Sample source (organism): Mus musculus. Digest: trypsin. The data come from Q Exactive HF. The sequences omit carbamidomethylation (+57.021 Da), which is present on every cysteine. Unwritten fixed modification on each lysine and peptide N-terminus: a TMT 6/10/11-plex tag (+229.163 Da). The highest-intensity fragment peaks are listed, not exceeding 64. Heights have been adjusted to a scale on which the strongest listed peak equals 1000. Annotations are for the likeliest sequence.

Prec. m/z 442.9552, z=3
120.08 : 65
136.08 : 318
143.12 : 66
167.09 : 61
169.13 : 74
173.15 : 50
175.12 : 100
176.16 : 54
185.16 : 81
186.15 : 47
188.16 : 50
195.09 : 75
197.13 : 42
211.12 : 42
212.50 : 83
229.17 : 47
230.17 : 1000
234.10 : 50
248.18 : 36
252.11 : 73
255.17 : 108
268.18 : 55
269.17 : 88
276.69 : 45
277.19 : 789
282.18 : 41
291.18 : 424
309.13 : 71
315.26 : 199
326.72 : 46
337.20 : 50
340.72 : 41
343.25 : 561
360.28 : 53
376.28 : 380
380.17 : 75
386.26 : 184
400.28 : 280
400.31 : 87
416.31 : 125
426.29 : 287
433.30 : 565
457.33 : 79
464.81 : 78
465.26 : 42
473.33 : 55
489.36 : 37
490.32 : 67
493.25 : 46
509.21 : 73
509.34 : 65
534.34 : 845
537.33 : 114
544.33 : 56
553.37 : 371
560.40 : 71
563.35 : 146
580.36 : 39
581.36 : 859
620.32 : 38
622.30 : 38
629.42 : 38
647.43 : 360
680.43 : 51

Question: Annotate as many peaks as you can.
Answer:
y1: 376.28
y2: 433.30
y3: 534.34
y4: 647.43
b1: 343.25
b3: 581.36
b3 2+: 291.18
b4: 680.43
b4 2+: 340.72
y4-H2O: 629.42
b2-H2O: 426.29
b3-H2O: 563.35
b3-H2O 2+: 282.18
a1: 315.26
a2: 416.31
a3: 553.37
cleaved tag: 230.17

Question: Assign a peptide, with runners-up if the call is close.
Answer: {"LTHVLTGK": "very high, 99%"}

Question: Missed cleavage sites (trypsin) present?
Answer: None present.

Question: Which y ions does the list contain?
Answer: y1, y2, y3 and y4.

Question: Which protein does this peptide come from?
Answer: Stromal cell-derived factor 2-like protein 1 (Sdf2l1, Q9ESP1), residues 106 to 113.

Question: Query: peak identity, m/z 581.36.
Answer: m/z 581.36 is identified as b3, representing the first 3 residues (LTH), charge 1+.